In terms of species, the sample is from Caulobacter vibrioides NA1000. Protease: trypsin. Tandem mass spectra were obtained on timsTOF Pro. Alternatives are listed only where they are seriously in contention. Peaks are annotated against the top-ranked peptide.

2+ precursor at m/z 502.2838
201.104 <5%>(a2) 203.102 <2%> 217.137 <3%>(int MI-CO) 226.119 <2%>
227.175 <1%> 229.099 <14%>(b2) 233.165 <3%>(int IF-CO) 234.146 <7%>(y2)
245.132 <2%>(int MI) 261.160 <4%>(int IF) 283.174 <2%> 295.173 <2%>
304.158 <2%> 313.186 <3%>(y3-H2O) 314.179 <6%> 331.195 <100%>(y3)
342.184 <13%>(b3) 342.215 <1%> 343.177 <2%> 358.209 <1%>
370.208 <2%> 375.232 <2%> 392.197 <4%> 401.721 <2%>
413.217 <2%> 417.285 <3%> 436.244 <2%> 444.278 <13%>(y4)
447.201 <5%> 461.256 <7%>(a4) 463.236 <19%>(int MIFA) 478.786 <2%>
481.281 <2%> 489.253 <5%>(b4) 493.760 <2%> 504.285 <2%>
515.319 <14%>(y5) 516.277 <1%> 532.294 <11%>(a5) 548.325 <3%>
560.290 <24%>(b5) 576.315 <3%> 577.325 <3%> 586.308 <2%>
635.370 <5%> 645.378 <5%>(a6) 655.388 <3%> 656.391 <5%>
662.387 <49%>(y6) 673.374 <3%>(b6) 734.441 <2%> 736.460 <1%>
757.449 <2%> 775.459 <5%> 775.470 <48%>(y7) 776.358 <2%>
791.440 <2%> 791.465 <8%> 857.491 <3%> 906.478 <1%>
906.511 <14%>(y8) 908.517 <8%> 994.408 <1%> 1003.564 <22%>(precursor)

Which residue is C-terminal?
The residue is lysine (K).

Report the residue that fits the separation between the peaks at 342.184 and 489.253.
The step is 147.069; phenylalanine (F) has residue mass 147.068 and matches it.

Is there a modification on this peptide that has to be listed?
No reportable modification.

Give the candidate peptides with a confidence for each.
PMIFAIPSK (99%)

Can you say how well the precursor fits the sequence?
The error is -4.2 ppm, given a calculated m/z of 502.2859.

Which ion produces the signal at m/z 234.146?
The annotation at m/z 234.146 is y2, which stands for the last 2 residues (SK), charge 1+.

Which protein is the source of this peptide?
ATP phosphoribosyltransferase (hisG, B8H5P6), residues 4 to 12.

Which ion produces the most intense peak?
That's y3 at m/z 331.195, in other words the last 3 residues (PSK), charge 1+.